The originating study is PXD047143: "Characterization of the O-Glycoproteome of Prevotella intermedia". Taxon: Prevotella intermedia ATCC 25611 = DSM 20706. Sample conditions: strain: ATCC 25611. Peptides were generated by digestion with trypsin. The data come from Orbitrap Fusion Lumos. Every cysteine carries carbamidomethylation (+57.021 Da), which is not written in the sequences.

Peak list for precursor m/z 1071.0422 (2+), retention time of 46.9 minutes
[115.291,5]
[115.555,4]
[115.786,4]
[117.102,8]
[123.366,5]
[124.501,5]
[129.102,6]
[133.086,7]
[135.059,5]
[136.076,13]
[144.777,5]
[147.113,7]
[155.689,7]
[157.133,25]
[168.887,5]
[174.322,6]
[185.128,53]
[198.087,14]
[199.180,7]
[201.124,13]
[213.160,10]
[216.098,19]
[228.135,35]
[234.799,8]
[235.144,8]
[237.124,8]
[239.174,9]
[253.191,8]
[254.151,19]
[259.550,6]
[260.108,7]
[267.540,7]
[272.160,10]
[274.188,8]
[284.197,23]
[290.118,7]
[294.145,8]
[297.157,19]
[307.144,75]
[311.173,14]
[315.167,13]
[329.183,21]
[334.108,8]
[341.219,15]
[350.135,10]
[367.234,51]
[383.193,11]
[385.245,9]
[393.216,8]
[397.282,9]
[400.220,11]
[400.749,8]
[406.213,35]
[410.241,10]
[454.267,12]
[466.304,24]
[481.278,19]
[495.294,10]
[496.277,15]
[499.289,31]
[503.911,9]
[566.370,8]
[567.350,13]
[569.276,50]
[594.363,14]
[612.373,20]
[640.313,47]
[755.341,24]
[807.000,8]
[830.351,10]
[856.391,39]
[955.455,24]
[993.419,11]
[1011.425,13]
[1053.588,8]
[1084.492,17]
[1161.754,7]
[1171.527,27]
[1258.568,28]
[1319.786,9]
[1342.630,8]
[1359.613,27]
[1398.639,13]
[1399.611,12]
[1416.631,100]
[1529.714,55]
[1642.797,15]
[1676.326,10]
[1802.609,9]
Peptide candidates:
  ALVQSLIGTSSEVTDAYVCK, very high
Modified residues: only the fixed ones; Molecular formula: C92H153N23O33S; Intensity explained: 69%; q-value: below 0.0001
Assigned peaks: y1-H2O (129.102), imm Y (136.076), y1 (147.113), a2 (157.133), b2 (185.128), internal QS-H2O (198.087), internal SL (201.124), internal LV (213.160), internal QS (216.098), internal VQ (228.135), internal IGT-H2O (254.151), internal VC (260.108), internal IGT (272.160), b3 (284.197), y2-NH3 (290.118), internal VQS-H2O (297.157), y2 (307.144), internal QSL-H2O (311.173), internal VQS (315.167), internal QSL (329.183), internal LVQ (341.219), internal DAY (350.135), internal LIGT (385.245), y3 (406.213), b5-H2O (481.278), b5 (499.289), y4 (569.276), b6-H2O (594.363), b6 (612.373), y5 (640.313), y6 (755.341), y7 (856.391), y8 (955.455), y9 (1084.492), y10 (1171.527), y11 (1258.568), y12 (1359.613), y13-NH3 (1399.611), y13 (1416.631), y14 (1529.714), y15 (1642.797)